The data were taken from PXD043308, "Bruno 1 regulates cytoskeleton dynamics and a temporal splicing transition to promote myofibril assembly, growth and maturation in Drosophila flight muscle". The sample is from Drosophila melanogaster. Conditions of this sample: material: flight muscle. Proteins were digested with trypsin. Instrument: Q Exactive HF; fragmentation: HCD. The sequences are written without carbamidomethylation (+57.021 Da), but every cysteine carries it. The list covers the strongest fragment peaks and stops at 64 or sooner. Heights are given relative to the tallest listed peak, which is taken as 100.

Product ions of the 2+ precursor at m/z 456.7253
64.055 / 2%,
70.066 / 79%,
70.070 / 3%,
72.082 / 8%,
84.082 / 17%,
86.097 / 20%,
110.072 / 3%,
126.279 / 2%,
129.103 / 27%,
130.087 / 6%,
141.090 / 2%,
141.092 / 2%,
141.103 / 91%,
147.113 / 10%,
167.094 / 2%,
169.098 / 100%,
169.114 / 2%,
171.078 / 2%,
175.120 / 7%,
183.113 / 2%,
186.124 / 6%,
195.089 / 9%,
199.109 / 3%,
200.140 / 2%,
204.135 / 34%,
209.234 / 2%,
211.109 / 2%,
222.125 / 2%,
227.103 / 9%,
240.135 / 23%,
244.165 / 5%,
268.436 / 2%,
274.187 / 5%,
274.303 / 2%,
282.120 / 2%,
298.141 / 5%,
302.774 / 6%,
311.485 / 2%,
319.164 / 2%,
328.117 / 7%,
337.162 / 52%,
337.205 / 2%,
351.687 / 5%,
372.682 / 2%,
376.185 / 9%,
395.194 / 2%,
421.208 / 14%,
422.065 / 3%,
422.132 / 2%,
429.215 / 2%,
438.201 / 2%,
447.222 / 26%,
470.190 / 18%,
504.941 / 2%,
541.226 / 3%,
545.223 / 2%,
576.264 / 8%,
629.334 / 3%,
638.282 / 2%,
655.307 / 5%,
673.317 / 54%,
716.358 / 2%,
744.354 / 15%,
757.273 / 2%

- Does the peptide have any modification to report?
  Nope.

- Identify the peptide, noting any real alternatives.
  APAPEAGDGK, 99%

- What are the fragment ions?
  70.066 Imm-P, 84.082 Imm-K-NH3, 129.103 y1-H2O, 130.087 y1-NH3, 141.103 a2, 147.113 y1, 169.098 b2, 186.124 y2-H2O, 199.109 internal PE-CO, 204.135 y2, 222.125 b3-H2O, 227.103 internal PE, 240.135 b3, 298.141 internal APE, 319.164 y3, 337.162 y7²⁺, 372.682 y8²⁺, 376.185 y4, 395.194 internal PAPE, 421.208 y9²⁺, 429.215 y5-H2O, 447.222 y5, 470.190 internal PEAGD, 576.264 y6, 655.307 y7-H2O, 673.317 y7, 744.354 y8

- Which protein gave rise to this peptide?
  Heat shock protein 27 (Hsp27, P02518), residues 191 to 200.

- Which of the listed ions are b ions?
  b2 and b3.

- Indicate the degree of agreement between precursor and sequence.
  We calculate m/z 456.7247, so the error is +1.3 ppm.